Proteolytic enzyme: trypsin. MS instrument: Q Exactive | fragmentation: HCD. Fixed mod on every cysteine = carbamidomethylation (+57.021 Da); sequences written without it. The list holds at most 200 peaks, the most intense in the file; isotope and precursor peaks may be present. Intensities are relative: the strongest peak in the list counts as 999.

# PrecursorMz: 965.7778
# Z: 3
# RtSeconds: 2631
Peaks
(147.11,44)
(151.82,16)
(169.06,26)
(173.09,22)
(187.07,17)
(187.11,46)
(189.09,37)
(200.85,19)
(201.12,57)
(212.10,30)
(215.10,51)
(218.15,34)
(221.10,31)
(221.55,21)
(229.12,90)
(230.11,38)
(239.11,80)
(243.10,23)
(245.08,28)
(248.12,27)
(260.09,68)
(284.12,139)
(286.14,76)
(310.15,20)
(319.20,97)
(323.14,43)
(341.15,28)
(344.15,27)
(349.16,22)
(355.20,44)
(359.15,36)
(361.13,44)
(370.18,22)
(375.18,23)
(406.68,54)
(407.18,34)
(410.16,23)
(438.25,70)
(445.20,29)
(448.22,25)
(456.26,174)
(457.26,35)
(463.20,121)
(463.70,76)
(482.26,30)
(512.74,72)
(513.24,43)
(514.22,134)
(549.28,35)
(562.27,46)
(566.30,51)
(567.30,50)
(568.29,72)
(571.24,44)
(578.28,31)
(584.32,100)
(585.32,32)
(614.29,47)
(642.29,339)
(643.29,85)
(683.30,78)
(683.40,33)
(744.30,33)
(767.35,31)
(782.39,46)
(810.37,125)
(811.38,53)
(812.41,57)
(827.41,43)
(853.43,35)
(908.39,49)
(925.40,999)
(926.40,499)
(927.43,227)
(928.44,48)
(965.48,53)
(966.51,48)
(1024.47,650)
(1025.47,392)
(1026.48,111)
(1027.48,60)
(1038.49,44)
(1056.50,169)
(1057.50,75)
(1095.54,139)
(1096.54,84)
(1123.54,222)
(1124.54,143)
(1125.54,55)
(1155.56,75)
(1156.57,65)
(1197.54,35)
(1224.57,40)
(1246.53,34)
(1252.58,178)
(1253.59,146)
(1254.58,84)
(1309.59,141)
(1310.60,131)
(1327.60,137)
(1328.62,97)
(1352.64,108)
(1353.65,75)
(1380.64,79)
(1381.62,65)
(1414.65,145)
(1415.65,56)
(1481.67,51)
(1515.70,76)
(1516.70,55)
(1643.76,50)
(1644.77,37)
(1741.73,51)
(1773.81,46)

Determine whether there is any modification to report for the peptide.
Yes, as follows: acetylation on the N-terminus.

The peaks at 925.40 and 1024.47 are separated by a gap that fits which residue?
Delta = 99.07; match: valine (V) (residue mass 99.07).

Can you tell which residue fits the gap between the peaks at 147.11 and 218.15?
The observed gap, 71.04, agrees with the residue mass of alanine (A), 71.04.

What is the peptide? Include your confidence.
[Acetyl]-AEDRQPADVVEGATSGDVEDEVQHTAK, probability 0.99

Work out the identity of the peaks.
- y1, 147.11
- y2, 218.15
- y3, 319.20
- y4, 456.26
- y5, 584.32
- y9, 1056.50
- y10, 1155.56
- y10++, 578.28
- y12, 1327.60
- y13, 1414.65
- y14, 1515.70
- y16, 1643.76
- b2, 243.10
- b4, 514.22
- b5, 642.29
- b6++, 370.18
- b7, 810.37
- b8, 925.40
- b8++, 463.20
- b9, 1024.47
- b9++, 512.74
- b10, 1123.54
- b10++, 562.27
- b11, 1252.58
- b12, 1309.59
- b13, 1380.64
- b14, 1481.67
- y2-NH3, 201.12
- y4-H2O, 438.25
- y5-H2O, 566.30
- y5-NH3, 567.30
- y9-H2O, 1038.49
- y18-H2O++, 927.43
- a2, 215.10
- a5, 614.29
- a10, 1095.54
- a13, 1352.64
- internal-AT, 173.09
- internal-AD, 187.07
- internal-TS, 189.09
- internal-GAT-H2O, 212.10
- internal-HT-H2O, 221.10
- internal-VE, 229.12
- internal-GAT, 230.11
- internal-HT, 239.11
- internal-ED, 245.08
- internal-SGD, 260.09
- internal-PAD, 284.12
- internal-ADV, 286.14
- internal-HTA, 310.15
- internal-DVE, 344.15
- internal-EGAT, 359.15
- internal-TSGD, 361.13
- internal-PADVV, 482.26
- y4 iso1, 457.26
- b8++ iso1, 463.70
- b9++ iso1, 513.24
- y5 iso1, 585.32
- b5 iso1, 643.29
- b7 iso1, 811.38
- b8 iso1, 926.40
- b9 iso1, 1025.47
- b9 iso2, 1026.48
- b9 iso3, 1027.48
- y9 iso1, 1057.50
- a10 iso1, 1096.54
- b10 iso1, 1124.54
- b10 iso2, 1125.54
- y10 iso1, 1156.57
- b11 iso1, 1253.59
- b12 iso1, 1310.60
- a13 iso1, 1353.65
- y13 iso1, 1415.65
- y14 iso1, 1516.70
- y16 iso1, 1644.77

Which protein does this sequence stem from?
Huntingtin-interacting protein K (MMYC01_200239, A0A175WHH5), residues 2 to 28.

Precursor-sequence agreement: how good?
m/z (calc) = 965.7795; error = -1.7 ppm.

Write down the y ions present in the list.
y1, y2, y3, y4, y5, y9, y10, y12, y13, y14 and y16.

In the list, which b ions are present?
b2, b4, b5, b6, b7, b8, b9, b10, b11, b12, b13 and b14.